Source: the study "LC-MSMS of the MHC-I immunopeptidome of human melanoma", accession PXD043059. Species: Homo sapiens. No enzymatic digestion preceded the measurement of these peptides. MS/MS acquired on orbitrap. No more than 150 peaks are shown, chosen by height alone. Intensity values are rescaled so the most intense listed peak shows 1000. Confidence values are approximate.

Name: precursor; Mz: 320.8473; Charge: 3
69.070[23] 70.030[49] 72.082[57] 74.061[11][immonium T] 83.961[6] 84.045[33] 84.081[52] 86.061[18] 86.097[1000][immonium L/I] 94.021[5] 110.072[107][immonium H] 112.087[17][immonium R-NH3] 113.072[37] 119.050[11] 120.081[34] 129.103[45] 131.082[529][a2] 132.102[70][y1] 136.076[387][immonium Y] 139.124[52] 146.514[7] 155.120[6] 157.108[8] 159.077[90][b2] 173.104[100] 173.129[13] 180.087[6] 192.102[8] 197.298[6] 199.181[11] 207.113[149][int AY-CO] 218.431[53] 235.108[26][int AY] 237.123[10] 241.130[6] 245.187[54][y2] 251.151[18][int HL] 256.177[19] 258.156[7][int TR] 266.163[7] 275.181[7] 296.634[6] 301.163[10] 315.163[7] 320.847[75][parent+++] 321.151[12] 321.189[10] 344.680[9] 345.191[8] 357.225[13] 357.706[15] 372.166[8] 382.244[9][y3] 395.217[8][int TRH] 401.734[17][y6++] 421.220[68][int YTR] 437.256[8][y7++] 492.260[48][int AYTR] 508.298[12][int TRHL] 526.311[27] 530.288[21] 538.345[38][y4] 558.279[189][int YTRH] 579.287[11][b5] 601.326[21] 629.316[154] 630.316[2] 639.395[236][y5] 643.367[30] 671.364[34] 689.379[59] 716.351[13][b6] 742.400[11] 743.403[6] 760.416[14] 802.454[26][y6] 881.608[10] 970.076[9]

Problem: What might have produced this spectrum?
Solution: SAYTRHLI
Chance of being right: 0.99
Not ruled out: none

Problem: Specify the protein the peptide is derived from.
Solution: Basement membrane-specific heparan sulfate proteoglycan core protein (HSPG2, P98160), residues 1337 to 1344.